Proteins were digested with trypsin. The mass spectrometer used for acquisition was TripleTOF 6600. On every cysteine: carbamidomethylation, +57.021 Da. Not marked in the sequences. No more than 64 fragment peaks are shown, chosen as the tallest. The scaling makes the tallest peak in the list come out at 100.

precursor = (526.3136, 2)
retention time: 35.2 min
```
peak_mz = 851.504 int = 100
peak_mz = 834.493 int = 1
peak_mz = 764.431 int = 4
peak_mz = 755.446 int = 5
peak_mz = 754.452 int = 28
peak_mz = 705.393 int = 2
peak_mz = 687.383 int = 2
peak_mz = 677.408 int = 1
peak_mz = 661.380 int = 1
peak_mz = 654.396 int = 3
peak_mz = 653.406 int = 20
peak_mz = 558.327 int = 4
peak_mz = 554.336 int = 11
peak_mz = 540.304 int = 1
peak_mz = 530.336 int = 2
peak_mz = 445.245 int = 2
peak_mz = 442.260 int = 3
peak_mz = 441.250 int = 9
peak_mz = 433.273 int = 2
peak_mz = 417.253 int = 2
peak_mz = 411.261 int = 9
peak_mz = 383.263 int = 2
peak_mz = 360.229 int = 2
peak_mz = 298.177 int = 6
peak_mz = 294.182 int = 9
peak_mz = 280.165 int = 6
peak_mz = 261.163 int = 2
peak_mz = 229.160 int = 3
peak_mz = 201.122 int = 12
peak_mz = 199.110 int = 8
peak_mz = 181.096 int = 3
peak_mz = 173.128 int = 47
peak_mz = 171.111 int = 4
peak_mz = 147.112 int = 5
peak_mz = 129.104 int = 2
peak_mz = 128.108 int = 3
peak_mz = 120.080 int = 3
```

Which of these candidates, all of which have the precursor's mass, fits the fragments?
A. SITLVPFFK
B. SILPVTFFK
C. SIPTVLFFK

SIPTVLFFK (C). Count of matched b and y ions: 5 for A, 6 for B and 9 for C.

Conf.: almost certain, 99%
Explained peaks:
m/z 120.080: imm F
m/z 129.104: y1-H2O
m/z 147.112: y1
m/z 173.128: a2
m/z 181.096: int PT-H2O
m/z 199.110: int PT
m/z 201.122: b2
m/z 280.165: b3-H2O
m/z 294.182: y2
m/z 298.177: b3
m/z 360.229: int VLF
m/z 411.261: int IPTV
m/z 417.253: y7-H2O++
m/z 441.250: y3
m/z 554.336: y4
m/z 558.327: int PTVLF
m/z 653.406: y5
m/z 754.452: y6
m/z 851.504: y7